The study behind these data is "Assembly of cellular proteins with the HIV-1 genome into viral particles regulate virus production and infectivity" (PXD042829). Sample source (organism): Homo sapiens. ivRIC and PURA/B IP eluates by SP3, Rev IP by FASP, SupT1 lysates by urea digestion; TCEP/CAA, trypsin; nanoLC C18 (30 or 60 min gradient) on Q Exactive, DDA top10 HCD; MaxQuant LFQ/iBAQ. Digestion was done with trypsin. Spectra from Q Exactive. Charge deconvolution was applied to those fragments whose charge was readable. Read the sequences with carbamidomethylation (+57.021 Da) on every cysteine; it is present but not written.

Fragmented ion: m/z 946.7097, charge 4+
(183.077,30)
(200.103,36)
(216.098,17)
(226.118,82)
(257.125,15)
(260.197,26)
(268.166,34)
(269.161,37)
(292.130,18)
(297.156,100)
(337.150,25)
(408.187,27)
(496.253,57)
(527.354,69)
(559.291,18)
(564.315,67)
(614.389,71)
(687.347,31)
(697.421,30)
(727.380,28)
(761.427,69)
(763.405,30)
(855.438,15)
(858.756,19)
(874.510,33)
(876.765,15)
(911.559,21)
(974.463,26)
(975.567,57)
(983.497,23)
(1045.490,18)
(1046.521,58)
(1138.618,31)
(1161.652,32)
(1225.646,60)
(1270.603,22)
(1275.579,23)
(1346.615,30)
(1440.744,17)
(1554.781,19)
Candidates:
* AQPGAAPGIYQQSAEASSSQGTAANSQSYTIM[Oxidation]SPAVLK, probability 90%
Mass error: +1.0 ppm
Backbone bonds with an ion: 14 of 37
Protein: RNA-binding protein 10 (RBM10, P98175)
Position in protein: 499-536
Measured neutral mass: 3782.810 Da
Peaks accounted for: b3+ at 297.156 | internal-QP at 226.118 | y6+ at 614.389 | y5+ at 527.354 | y7+ at 761.427 | y11+ at 1225.646 | b6+ at 496.253 | y9+ at 975.567 | a3+ at 269.161 | b2+ at 200.103 | internal-PGI at 268.166 | y8+ at 874.510 | y11-CH4SO+ at 1161.652 | internal-PGIYQQ at 687.347 | y10+ at 1138.618 | b9+ at 763.405 | y7-CH4SO+ at 697.421 | b2-NH3+ at 183.077 | b5-NH3+ at 408.187 | y2+ at 260.197 | b4-NH3+ at 337.150 | y19-NH3++ at 983.497 | y9-CH4SO+ at 911.559 | y14+ at 1554.781 | internal-PGIYQ at 559.291 | internal-YQ at 292.130 | internal-QS at 216.098 | y13+ at 1440.744 | internal-QQ at 257.125